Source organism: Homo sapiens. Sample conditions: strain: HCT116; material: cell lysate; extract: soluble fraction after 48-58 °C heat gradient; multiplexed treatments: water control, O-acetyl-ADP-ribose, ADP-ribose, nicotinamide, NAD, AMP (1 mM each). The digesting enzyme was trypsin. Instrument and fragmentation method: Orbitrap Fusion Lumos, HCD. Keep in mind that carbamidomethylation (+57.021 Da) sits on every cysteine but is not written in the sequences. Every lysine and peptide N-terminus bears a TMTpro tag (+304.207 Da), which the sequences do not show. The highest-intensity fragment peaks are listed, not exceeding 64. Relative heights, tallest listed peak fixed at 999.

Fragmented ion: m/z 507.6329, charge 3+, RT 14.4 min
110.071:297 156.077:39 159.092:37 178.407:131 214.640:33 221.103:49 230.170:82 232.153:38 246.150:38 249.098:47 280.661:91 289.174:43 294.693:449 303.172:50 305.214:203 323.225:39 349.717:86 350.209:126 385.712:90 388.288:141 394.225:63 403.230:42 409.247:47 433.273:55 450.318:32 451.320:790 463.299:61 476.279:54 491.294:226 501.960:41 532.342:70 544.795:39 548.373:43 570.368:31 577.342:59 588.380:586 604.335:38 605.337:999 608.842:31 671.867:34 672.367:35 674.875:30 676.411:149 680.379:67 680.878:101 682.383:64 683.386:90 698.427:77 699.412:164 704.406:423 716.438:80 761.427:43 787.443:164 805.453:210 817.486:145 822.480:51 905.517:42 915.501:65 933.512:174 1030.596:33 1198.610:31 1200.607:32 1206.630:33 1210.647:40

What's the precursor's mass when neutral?
1519.877 Da, where the mass equals 3 times (m/z − 1.00728).

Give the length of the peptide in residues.
Number of residues: 7.

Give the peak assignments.
451.320: y1, 588.380: y2, 294.693: y2²⁺, 716.438: y3, 817.486: y4, 409.247: y4²⁺, 1030.596: y6, 491.294: b1, 605.337: b2, 704.406: b3, 805.453: b4, 933.512: b5, 570.368: y2-H2O, 698.427: y3-H2O, 699.412: y3-NH3, 350.209: y3-NH3²⁺, 787.443: b4-H2O, 915.501: b5-H2O, 463.299: a1, 577.342: a2, 676.411: a3, 905.517: a5, 501.960: prec-NH3³⁺, 110.071: immonium H, 159.092: immonium W, 305.214: whole tag

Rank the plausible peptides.
WNVTQHK
ID confidence: firm, 99%

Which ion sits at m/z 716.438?
The peak at m/z 716.438 comes from y3, that is, the last 3 residues (QHK), charge 1+.

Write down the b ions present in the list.
b1, b2, b3, b4 and b5.

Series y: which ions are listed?
y1, y2, y3, y4 and y6.

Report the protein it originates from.
Cytoplasmic aconitate hydratase (ACO1, P21399), residues 66 to 72.